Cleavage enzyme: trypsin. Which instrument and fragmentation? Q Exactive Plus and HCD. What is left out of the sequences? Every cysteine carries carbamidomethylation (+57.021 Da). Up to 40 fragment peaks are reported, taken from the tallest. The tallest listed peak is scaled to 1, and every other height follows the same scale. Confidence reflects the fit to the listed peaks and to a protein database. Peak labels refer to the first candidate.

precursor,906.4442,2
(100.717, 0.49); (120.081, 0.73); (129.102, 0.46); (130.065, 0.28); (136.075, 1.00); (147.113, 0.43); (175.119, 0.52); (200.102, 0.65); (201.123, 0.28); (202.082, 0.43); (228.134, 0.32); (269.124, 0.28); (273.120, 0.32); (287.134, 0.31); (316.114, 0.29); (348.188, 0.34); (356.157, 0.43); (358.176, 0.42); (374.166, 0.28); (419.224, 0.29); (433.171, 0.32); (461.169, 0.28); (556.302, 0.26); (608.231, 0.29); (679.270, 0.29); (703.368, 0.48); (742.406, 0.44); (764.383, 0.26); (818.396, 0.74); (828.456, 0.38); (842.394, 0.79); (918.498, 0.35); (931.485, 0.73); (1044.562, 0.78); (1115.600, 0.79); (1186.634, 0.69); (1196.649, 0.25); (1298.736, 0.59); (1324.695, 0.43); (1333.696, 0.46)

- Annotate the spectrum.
  y1 +K 147.113 | y3 +NS 348.188 | y4 +A 419.224 | y7 +GNL 703.368 | y8 +D 818.396 | y9 +L 931.485 | y10 +L 1044.562 | y11 +A 1115.600 | y12 +A 1186.634 | y13 +F 1333.696 | b3 +EEG 316.114 | y1-18 129.102 | b4-18 461.169 | b5-18 608.231 | b6-18 679.270 | internal NS 202.082 | internal NL 228.134 | internal ANS 273.120 | imm. F 120.081 | imm. Y 136.075

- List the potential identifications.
  1. EEGYFAALLDGNLANSK: 0.99

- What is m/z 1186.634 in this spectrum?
  That's y12 at m/z 1186.634, in other words the last 12 residues (AALLDGNLANSK), charge 1+.

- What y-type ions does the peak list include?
  y1, y3, y4, y7, y8, y9, y10, y11, y12 and y13.

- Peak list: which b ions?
  b3.